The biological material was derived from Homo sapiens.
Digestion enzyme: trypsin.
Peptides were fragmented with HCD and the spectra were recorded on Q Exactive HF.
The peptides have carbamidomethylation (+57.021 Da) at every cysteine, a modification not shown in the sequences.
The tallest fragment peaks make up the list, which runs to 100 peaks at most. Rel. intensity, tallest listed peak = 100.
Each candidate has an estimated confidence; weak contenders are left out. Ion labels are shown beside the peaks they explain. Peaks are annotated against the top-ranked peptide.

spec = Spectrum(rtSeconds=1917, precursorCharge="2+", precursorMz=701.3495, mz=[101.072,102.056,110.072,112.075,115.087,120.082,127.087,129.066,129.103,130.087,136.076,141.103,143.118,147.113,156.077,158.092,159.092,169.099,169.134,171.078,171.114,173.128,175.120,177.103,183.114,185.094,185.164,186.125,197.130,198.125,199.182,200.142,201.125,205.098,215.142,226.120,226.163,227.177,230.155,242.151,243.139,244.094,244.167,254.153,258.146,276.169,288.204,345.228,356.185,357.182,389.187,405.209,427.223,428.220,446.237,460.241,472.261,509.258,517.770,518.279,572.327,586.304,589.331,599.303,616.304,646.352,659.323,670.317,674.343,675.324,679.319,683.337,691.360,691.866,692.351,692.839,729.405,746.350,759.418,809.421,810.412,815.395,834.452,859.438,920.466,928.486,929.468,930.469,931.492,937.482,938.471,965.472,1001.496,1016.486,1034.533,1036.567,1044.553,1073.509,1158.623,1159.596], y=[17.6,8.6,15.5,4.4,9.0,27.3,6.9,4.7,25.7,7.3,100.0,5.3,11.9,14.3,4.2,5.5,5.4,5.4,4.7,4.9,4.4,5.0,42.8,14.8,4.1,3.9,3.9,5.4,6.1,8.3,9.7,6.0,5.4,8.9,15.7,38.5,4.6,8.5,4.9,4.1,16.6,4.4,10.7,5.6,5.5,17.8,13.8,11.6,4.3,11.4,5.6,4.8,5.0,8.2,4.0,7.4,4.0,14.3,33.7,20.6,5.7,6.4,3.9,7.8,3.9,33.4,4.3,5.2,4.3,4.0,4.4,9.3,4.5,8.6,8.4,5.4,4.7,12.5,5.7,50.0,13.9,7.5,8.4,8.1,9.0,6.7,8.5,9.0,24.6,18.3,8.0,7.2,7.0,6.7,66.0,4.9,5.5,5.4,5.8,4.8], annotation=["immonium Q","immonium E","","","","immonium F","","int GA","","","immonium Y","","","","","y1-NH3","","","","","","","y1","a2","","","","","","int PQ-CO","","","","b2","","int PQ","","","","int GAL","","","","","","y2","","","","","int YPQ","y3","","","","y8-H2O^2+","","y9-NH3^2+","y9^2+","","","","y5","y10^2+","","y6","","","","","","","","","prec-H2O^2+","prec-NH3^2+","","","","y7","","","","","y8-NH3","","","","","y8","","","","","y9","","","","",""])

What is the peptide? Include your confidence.
GFYPQYGALETR (99%)